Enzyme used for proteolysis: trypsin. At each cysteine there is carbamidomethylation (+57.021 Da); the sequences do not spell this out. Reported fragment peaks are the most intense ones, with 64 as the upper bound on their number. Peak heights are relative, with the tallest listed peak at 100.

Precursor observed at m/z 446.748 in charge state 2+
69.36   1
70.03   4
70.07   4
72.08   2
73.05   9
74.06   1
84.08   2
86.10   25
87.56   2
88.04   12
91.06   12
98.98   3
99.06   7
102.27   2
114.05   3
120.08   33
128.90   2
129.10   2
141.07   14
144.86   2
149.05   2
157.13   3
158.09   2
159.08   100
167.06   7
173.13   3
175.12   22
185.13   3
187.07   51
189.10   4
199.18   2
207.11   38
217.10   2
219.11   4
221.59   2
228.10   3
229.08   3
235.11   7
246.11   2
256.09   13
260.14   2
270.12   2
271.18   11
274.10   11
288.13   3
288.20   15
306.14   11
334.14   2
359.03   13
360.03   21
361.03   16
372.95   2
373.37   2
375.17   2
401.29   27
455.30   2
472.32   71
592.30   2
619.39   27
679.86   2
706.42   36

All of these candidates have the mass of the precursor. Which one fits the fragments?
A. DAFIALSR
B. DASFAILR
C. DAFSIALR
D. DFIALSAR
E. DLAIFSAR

Candidate B: DASFAILR.

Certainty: very high, 99%
Ion assignments:
86.10,L/I immonium
88.04,a(1)
120.08,F immonium
157.13,internal AI-CO
158.09,y(1)-NH3
159.08,a(2)
175.12,y(1)
185.13,internal AI
187.07,b(2)
207.11,internal SF-CO
217.10,internal SF-H2O
219.11,internal FA
235.11,internal SF
246.11,a(3)
256.09,b(3)-H2O
271.18,y(2)-NH3
274.10,b(3)
288.13,internal ASF-H2O
288.20,y(2)
306.14,internal ASF
401.29,y(3)
455.30,y(4)-NH3
472.32,y(4)
619.39,y(5)
706.42,y(6)